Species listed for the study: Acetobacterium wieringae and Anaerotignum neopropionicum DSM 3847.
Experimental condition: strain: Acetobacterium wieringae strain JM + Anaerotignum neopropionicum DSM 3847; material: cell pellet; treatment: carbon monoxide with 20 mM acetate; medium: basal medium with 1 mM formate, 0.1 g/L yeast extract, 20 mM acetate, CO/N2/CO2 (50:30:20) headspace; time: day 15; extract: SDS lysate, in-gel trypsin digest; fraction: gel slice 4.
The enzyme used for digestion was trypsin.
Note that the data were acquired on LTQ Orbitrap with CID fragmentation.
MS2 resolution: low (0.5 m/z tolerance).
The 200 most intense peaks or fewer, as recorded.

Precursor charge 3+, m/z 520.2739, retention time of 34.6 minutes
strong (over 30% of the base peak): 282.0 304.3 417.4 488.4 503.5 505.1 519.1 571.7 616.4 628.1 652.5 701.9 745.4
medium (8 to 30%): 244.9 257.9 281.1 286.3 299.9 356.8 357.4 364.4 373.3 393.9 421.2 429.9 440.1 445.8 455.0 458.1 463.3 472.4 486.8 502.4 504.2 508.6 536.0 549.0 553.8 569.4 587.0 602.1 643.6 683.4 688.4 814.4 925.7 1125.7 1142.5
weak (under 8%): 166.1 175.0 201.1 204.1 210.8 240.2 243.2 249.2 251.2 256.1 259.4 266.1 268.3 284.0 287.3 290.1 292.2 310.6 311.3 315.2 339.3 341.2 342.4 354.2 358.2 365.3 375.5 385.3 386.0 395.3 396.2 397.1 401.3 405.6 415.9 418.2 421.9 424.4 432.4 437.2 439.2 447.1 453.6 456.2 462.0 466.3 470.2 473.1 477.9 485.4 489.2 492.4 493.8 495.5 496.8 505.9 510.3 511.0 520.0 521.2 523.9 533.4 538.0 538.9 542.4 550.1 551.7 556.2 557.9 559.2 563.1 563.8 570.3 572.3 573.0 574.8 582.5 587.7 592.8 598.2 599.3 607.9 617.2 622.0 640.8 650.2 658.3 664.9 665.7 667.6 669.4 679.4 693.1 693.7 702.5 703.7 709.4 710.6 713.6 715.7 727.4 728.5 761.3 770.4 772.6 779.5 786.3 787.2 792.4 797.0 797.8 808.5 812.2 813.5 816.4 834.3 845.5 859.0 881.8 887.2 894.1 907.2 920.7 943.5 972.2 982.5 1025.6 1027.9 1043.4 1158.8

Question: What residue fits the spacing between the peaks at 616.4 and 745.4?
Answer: The residue matching the gap of 129.0 is glutamate (E), residue mass 129.0.

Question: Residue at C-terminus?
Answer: R (arginine).

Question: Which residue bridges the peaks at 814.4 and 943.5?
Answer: The gap comes to 129.1. The residue that fits is glutamate (E), residue mass 129.0.

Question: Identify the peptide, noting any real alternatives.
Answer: GVVTTENIEQAIER
Posterior probability: 0.99

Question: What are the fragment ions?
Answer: 616.4 y5 | 701.9 y12 2+ | 488.4 y4 | 417.4 y3 | 652.5 y11 2+ | 304.3 y2 | 571.7 b11 2+ | 745.4 y6 | 628.1 b12 2+ | 643.6 y11-H2O 2+ | 602.1 y10 2+ | 463.3 b9-H2O 2+ | 472.4 b9 2+ | 429.9 y7 2+ | 814.4 b8 | 373.3 y6 2+ | 1142.5 b11 | 569.4 b6-H2O | 244.9 y4 2+ | 286.3 y2-H2O | 357.4 b4 | 486.8 y8 2+ | 683.4 b7-H2O | 418.2 y3 iso1 | 570.3 b6-H2O iso1 | 943.5 b9 | 489.2 y4 iso1

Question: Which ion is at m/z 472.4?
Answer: The peak at m/z 472.4 comes from b9 2+, that is, the first 9 residues (GVVTTENIE), charge 2+.

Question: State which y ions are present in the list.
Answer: y2, y3, y4, y5, y6, y7, y8, y10, y11 and y12.

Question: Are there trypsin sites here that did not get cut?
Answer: There are none.